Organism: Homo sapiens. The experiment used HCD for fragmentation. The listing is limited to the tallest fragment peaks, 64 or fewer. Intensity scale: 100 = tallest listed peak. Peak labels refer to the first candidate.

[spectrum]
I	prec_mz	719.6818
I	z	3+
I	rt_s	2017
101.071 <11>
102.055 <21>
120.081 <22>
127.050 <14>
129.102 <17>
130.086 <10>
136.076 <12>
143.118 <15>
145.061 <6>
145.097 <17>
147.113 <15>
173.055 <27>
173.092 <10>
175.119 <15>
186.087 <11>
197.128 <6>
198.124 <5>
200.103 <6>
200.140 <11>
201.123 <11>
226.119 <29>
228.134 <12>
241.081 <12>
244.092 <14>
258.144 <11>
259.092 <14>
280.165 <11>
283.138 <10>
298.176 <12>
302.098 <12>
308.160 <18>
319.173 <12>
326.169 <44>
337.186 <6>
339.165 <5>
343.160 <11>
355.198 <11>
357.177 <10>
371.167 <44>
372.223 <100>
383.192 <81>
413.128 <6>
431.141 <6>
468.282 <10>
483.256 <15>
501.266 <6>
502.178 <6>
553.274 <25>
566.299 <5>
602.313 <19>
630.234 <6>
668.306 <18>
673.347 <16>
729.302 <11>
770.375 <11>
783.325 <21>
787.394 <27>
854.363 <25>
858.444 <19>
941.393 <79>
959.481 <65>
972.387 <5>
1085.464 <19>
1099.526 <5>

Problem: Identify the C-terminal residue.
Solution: That is lysine (K).

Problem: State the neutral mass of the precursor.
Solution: Taking the proton mass 1.00728 off the m/z and then multiplying by 3 gives 2156.024 Da.

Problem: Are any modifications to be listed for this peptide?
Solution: No modification to report.

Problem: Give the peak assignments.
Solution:
147.113,y1 +K
372.223,y3 +PQ
501.266,y4 +E
602.313,y5 +T
673.347,y6 +A
787.394,y7 +N
959.481,y9 +TA
173.055,b2 +GD
302.098,b3 +E
431.141,b4 +E
502.178,b5 +A
630.234,b6 +Q
729.302,b7 +V
972.387,b9 +EN
1085.464,b10 +L
129.102,y1-H2O
130.086,y1-NH3
258.144,y2-NH3
355.198,y3-NH3
483.256,y4-H2O
770.375,y7-NH3
413.128,b4-H2O
145.061,a2
339.165,int QVE-H2O
343.160,int VEN
357.177,int QVE
101.071,imm Q
102.055,imm E

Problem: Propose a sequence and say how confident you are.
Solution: GDEEAQVENLITANATEPQK, 99%

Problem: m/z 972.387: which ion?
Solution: The ion at m/z 972.387 is b9, corresponding to the first 9 residues (GDEEAQVEN), charge 1+.